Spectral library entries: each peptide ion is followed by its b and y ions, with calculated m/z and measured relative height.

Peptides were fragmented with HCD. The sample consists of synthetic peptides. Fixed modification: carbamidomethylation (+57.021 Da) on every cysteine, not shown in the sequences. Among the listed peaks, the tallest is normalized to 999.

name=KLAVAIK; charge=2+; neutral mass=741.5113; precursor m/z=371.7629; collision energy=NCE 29
614.4236 = 999 [y6]
596.4130 = 111 [b6]
501.3395 = 980 [y5]
483.3289 = 333 [b5]
430.3024 = 203 [y4]
412.2918 = 74 [b4]
331.2340 = 407 [y3]
313.2234 = 74 [b3]
260.1969 = 444 [y2]
242.1863 = 111 [b2]
147.1128 = 851 [y1]

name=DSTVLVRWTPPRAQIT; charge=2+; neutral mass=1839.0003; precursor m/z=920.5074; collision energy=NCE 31
1069.5789 = 111 [y9]
1058.5629 = 222 [b9]
862.9940 = 999 [y15^2]
860.9783 = 222 [b15^2]
782.4519 = 333 [y7]
403.1823 = 111 [b4]

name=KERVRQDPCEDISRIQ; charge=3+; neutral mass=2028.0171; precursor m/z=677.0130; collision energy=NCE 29
1117.5306 = 190 [y9]
707.3306 = 50 [b11^2]
616.3777 = 30 [y5]
559.2690 = 20 [y9^2]
456.7541 = 999 [b7^2]
147.0764 = 30 [y1]

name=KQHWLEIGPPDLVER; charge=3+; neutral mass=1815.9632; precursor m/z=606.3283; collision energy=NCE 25
1124.5946 = 40 [y10]
995.5520 = 90 [y9]
992.5312 = 270 [b8]
935.5098 = 160 [b7]
882.4680 = 440 [y8]
825.4465 = 390 [y7]
822.4257 = 190 [b6]
780.9121 = 30 [y13^2]
728.3937 = 659 [y6]
712.3826 = 10 [y12^2]
707.8775 = 20 [b12^2]
693.3831 = 70 [b5]
651.3355 = 30 [b11^2]
631.3409 = 60 [y5]
619.3430 = 10 [y11^2]
593.8220 = 20 [b10^2]
580.2991 = 50 [b4]
545.2957 = 220 [b9^2]
516.3140 = 70 [y4]
498.2797 = 60 [y9^2]
496.7693 = 420 [b8^2]
468.2585 = 330 [b7^2]
441.7376 = 200 [y8^2]
413.2269 = 999 [y7^2]
411.7165 = 320 [b6^2]
403.2299 = 30 [y3]
394.2197 = 50 [b3]
364.7005 = 40 [y6^2]
347.1952 = 70 [b5^2]
304.1616 = 20 [y2]
290.6532 = 10 [b4^2]
175.1190 = 20 [y1]

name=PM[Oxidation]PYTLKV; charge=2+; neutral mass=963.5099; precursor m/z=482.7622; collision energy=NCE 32
867.4645 = 50 [y7]
720.4291 = 529 [y6]
719.3433 = 90 [b6]
623.3763 = 50 [y5]
606.2592 = 100 [b5]
505.2115 = 130 [b4]
460.3130 = 80 [y4]
434.2359 = 20 [y7^2]
360.7182 = 50 [y6^2]
359.2653 = 60 [y3]
342.1482 = 10 [b3]
246.1812 = 270 [y2]
245.0954 = 999 [b2]
118.0863 = 70 [y1]

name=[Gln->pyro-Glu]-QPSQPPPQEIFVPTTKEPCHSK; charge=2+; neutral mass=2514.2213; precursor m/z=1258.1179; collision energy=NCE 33
1995.0004 = 130 [y17]
1897.9476 = 110 [y16]
1672.8363 = 40 [y14]
1543.7937 = 120 [y13]
1430.7097 = 220 [y12]
1283.6412 = 170 [y11]
1184.5729 = 999 [y10]
1087.5200 = 30 [y9]
1046.5303 = 989 [y18^2]
998.0038 = 509 [y17^2]
986.4724 = 70 [y8]
972.4421 = 60 [b9]
949.4775 = 110 [y16^2]
900.9511 = 20 [y15^2]
885.4247 = 60 [y7]
843.3995 = 20 [b8]
757.3298 = 110 [y6]
715.3409 = 30 [b7]
628.2872 = 549 [y5]
618.2882 = 30 [b6]
531.2344 = 50 [y4]
521.2354 = 170 [b5]
424.1827 = 619 [b4]
371.2037 = 100 [y3]
296.1241 = 50 [b3]
209.0921 = 110 [b2]

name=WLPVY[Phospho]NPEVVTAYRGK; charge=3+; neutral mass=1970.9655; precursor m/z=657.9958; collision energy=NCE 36
1476.6882 = 170 [y12]
1233.6586 = 160 [y11]
1119.6157 = 689 [y10]
1022.5629 = 80 [y9]
893.5203 = 480 [y8]
853.3644 = 150 [b6]
836.9084 = 240 [y14^2]
794.4519 = 669 [y7]
695.3835 = 999 [y6]
594.3358 = 350 [y5]
560.3115 = 120 [y10^2]
523.2987 = 160 [y4]
348.1954 = 50 [y6^2]
300.1707 = 60 [b2]
147.1128 = 190 [y1]

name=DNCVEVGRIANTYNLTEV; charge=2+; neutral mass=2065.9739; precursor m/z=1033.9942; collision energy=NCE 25
1606.7278 = 90 [b14]
1492.6849 = 240 [b13]
1449.7697 = 110 [y13]
1350.7012 = 230 [y12]
1329.6216 = 270 [b12]
1228.5739 = 310 [b11]
1114.5310 = 589 [b10]
1043.4939 = 360 [b9]
1024.4945 = 150 [y9]
975.4547 = 270 [b17^2]
953.4575 = 160 [y8]
930.4098 = 220 [b8]
910.9334 = 519 [b16^2]
860.4096 = 999 [b15^2]
839.4146 = 80 [y7]
803.8676 = 450 [b14^2]
746.8461 = 90 [b13^2]
738.3668 = 120 [y6]
717.2872 = 160 [b6]
665.3145 = 80 [b12^2]
618.2188 = 260 [b5]
575.3035 = 220 [y5]
489.1762 = 180 [b4]
461.2606 = 110 [y4]
390.1078 = 300 [b3]
348.1765 = 450 [y3]
247.1288 = 120 [y2]

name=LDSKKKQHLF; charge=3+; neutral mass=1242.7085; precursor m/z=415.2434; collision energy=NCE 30
800.4777 = 100 [y6]
672.3828 = 80 [y5]
565.8195 = 999 [y9^2]
539.8220 = 80 [b9^2]
508.3060 = 539 [y8^2]
483.2800 = 619 [b8^2]
464.7900 = 80 [y7^2]
416.2292 = 80 [y3]
400.7425 = 30 [y6^2]
279.1703 = 110 [y2]
229.1183 = 130 [b2]
166.0863 = 160 [y1]